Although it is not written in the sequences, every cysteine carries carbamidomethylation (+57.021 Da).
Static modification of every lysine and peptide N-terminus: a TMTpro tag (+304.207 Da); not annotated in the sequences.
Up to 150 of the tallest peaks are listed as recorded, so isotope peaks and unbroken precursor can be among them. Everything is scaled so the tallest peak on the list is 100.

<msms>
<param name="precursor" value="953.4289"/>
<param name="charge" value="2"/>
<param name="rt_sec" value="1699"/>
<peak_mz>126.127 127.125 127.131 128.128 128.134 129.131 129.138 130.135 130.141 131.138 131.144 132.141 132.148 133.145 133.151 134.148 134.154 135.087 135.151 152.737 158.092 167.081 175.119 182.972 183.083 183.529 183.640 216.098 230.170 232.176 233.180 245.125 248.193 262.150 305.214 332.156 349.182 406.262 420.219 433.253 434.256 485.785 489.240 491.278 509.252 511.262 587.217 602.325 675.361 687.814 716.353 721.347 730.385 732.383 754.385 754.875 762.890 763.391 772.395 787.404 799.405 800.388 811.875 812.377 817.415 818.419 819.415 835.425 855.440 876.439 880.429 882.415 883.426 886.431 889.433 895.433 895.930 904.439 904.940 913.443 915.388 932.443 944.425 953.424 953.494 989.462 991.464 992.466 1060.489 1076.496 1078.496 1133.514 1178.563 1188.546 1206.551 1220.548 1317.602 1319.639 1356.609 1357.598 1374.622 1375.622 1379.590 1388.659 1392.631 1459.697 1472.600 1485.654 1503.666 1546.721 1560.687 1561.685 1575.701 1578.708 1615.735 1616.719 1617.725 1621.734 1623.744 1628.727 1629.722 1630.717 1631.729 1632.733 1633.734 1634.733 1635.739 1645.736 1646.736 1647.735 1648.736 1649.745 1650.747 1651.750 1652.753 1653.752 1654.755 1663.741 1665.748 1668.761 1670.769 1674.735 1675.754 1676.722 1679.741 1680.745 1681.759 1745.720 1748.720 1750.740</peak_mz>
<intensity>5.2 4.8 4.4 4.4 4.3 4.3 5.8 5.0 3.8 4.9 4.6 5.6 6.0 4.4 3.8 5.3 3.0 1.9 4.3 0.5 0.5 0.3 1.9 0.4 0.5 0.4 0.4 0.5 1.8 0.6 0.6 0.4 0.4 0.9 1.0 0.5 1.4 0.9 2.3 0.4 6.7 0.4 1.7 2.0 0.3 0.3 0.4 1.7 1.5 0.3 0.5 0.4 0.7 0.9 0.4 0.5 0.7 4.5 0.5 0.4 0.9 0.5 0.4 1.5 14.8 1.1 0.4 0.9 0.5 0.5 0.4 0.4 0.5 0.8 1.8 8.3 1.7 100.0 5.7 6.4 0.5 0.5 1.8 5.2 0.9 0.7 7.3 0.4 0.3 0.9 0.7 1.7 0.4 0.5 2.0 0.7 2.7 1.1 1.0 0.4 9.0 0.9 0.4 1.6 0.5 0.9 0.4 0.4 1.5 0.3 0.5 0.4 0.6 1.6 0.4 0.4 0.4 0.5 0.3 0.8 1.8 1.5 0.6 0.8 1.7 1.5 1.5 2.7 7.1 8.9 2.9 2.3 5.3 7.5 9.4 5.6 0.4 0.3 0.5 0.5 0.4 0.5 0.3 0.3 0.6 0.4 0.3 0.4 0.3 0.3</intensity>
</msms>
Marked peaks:
175.12: y1 +R
262.15: y2 +S
349.18: y3 +S
420.22: y4 +A
587.22: y5 +S[Phospho]
915.39: y8 +SQL
1472.60: y15
434.26: b1 +E
491.28: b2 +G
675.36: b4 +PS
732.38: b5 +G
876.44: b7 +SG
991.46: b8 +D
1078.50: b9 +S
1206.55: b10 +Q
1319.64: b11 +L
158.09: y1-NH3
245.13: y2-NH3
332.16: y3-NH3
489.24: y5-H3PO4
602.33: y6-H3PO4
730.39: y7-H3PO4
817.42: y8-H3PO4
932.44: y9-H3PO4
989.46: y10-H3PO4
1076.50: y11-H3PO4
1133.51: y12-H3PO4
1220.55: y13-H3PO4
1317.60: y14-H3PO4
1374.62: y15-H3PO4
687.81: y15-H3PO4^2
1060.49: b9-H2O
1188.55: b10-H2O
1388.66: b12-H3PO4
1459.70: b13-H3PO4
1546.72: b14-H3PO4
406.26: a1
1178.56: a10
904.44: precursor-H3PO4^2
944.43: precursor-H2O^2
953.42: precursor^2
216.10: int(SQ)
305.21: cleaved tag
126.13: reporter ion
127.13: reporter ion
127.13: reporter ion
128.13: reporter ion
128.13: reporter ion
129.13: reporter ion
129.14: reporter ion
130.14: reporter ion
130.14: reporter ion
131.14: reporter ion
131.14: reporter ion
132.14: reporter ion
132.15: reporter ion
133.15: reporter ion
133.15: reporter ion
134.15: reporter ion
134.15: reporter ion
135.15: reporter ion
818.42: y8-H3PO4 13C
819.42: y8-H3PO4 13C2
904.94: precursor-H3PO4^2 13C
992.47: b8 13C
1375.62: y15-H3PO4 13C
Plausible peptides:
1) EGPSGSGDSQLS[Phospho]ASSR (99%)
Elemental formula: C66[13C]7H122N21[15N]2O34P
Matched intensity: 70%
Bonds covered: 13 of 15
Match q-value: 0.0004
Protein: General transcription factor 3C polypeptide 1 (GTF3C1, Q12789)
Species: Homo sapiens
Order not fixed by the main ion series: P3-S4, S6-G7

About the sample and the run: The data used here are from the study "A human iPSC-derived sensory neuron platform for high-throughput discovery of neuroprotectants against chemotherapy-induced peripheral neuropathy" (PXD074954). The specimen is from Homo sapiens. Experimental condition: run type: fraction series; extract: Fe-NTA phosphopeptide enrichment; fraction: 17. The sample was digested using trypsin. Instrument: Orbitrap Ascend; fragmentation: HCD.